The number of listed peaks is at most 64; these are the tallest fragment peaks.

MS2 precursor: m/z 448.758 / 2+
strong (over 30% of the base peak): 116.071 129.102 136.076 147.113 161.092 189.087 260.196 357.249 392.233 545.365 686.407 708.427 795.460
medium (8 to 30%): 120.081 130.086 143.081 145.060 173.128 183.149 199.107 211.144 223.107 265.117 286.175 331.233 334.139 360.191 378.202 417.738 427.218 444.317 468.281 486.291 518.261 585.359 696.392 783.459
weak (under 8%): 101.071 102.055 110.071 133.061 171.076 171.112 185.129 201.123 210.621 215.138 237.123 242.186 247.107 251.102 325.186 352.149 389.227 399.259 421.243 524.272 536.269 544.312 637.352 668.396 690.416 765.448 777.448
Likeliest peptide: TSYTLALK [near certain]
Mods: none | Elemental formula: C41H69N9O13 | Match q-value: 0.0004 | Source protein: Fibronectin type III domain-containing protein-like (LOC116286544, A0A6P8GZP3) | Cleavage: one end was not made by the enzyme
Fragment matches:
| m/z | ion |
|---|---|
| 161.092 | a2 |
| 708.427 | y6 |
| 136.076 | Y immonium |
| 545.365 | y5 |
| 189.087 | b2 |
| 147.113 | y1 |
| 795.460 | y7 |
| 129.102 | y1-H2O |
| 260.196 | y2 |
| 331.233 | y3 |
| 286.175 | internal-TLA |
| 130.086 | y1-NH3 |
| 444.317 | y4 |
| 360.191 | internal-YTL-H2O |
| 223.107 | internal-SY-CO |
| 334.139 | b3-H2O |
| 378.202 | internal-YTL |
| 265.117 | internal-YT |
| 352.149 | b3 |
| 215.138 | internal-TL |
| 777.448 | y7-H2O |
| 237.123 | internal-YT-CO |
| 171.076 | b2-H2O |
| 242.186 | y2-H2O |
| 247.107 | internal-YT-H2O |
| 251.102 | internal-SY |
| 690.416 | y6-H2O |
| 185.129 | internal-LA |
| 399.259 | internal-TLAL |
| 389.227 | y7-H2O²⁺ |

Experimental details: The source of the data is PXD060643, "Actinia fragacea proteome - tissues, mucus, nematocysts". The biological source of the sample is Actinia fragacea. The sample: extract: SDT buffer protein extract, trypsin digest. Protease used: trypsin. Acquired on Q Exactive HF.